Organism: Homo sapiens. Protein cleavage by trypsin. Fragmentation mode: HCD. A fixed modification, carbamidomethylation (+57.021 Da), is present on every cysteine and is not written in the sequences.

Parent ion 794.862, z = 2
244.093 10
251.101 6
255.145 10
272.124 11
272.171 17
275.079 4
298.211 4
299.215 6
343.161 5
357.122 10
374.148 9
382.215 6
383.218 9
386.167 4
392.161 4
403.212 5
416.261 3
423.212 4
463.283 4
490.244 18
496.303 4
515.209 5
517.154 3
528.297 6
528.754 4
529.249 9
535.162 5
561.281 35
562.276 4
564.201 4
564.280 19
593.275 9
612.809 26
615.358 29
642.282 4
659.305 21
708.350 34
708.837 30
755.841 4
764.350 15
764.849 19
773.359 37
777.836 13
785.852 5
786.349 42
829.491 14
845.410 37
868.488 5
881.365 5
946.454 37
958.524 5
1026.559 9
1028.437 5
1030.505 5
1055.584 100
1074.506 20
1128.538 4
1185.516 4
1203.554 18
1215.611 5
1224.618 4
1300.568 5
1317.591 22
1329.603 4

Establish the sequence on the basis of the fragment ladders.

A precursor at m/z 794.862 with charge 2+ means a neutral mass of 1587.709 Da.

The y ions, taken from the C-terminus, build up from water plus a proton (19.018):
y2 272.171: +253.153 = possibly P + R (order not shown)
y3 403.212: +131.041 = M
y4 490.244: +87.032 = S
y5 561.281: +71.037 = A
y6 708.350: +147.069 = F
y7 845.410: +137.060 = H
y8 946.454: +101.044 = T
y9 1074.506: +128.052 = Q
y10 1203.554: +129.048 = E
y11 1317.591: +114.037 = N
What is left from the last y ion to MH+: 271.13 = possibly D + R (order not shown)

From the N-terminus, the b series, with one proton (1.007) as its origin:
b2 272.124: +271.117 = possibly D + R (order not shown)
b3 386.167: +114.043 = N
b4 515.209: +129.042 = E
b? 881.365: +366.156 = a stretch of undetermined residues
b? 1028.437: +147.072 = F

Reading, N- to C-terminus: [gap 271.117]NEQTHFASM[gap 253.153] (unresolved stretches are given as masses).

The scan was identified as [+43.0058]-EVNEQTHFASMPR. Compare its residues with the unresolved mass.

[+43.0058]-EV accounts for the 271.117 gap (calc. 271.117).
PR accounts for the 253.153 gap (calc. 253.154).
Whole peptide: calculated 1587.710 Da, measured 1587.709.

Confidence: secure
Identified fragments:
786.349,parent-17^2
946.454,y8
845.410,y7
561.281,y5
708.350,y6
708.837,y12^2
1317.591,y11
659.305,y11^2
1074.506,y9
490.244,y4
1203.554,y10
272.171,y2
272.124,b2
255.145,y2-17
244.093,NE internal
529.249,y9-17^2
593.275,y10-18^2
1300.568,y11-17
515.209,b4
403.212,y3
881.365,b7
1028.437,b8
343.161,VNE internal
785.852,parent-18^2
528.754,y9-18^2
386.167,b3
423.212,y7^2